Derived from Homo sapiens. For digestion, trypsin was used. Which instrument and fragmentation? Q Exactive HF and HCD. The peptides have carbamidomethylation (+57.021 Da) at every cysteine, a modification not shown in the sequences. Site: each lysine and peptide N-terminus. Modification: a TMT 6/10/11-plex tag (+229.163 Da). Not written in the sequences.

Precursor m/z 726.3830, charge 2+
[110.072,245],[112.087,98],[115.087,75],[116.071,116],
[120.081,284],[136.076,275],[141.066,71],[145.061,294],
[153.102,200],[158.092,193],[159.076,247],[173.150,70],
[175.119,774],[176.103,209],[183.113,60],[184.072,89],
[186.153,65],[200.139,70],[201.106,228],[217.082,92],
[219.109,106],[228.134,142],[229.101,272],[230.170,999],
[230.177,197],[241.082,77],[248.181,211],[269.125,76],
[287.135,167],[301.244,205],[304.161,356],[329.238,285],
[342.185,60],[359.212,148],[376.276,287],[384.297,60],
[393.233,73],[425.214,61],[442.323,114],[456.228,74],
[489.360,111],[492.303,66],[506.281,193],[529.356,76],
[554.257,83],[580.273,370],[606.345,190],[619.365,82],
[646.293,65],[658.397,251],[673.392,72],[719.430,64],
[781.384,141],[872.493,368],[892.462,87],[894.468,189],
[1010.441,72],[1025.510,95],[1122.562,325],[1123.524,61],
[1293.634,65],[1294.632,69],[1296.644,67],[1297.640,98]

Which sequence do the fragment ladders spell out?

The precursor appears at m/z 726.3830 with charge 2+; its neutral mass is 1450.751 Da.

Stepping through the y ions from the C-terminus, beginning from water plus a proton (19.018):
y1 175.119: +156.101 = R
y2 304.161: +129.042 = E
y4 580.273: +276.112 = perhaps E + F (order unknown)
y(n) 1010.441: +430.168 = a stretch of undetermined residues
y(n) 1123.524: +113.083 = L/I
What remains between the final y ion and the whole peptide (MH+)? 328.23 = V with the terminal +229.16

b ions: N-terminus first, starting mass one proton (1.007):
b1 329.238: +328.231 = V with the terminal +229.16
b2 442.323: +113.085 = L/I
b3 529.356: +87.033 = S
b4 658.397: +129.041 = E
b6 872.493: +214.096 = perhaps D + V (order unknown)

Reading, N- to C-terminus: VLSE[214.096][276.112]ER (unresolved stretches are given as masses). L = Leu or Ile.

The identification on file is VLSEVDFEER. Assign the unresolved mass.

VD accounts for the 214.096 gap (calc. 214.095).
FE accounts for the 276.112 gap (calc. 276.111).
The peptide's calculated mass is 1450.751 Da.

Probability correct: 99%
Peak identities: y_1 175.119 | y_2 304.161 | y_4 580.273 | y_8 1010.441 | y_9 1123.524 | b_1 329.238 | b_2 442.323 | b_3 529.356 | b_4 658.397 | b_6 872.493 | y_1-NH3 158.092 | y_2-NH3 287.135 | a_1 301.244 | imm. R-NH3 112.087 | imm. F 120.081 | tag ion 230.170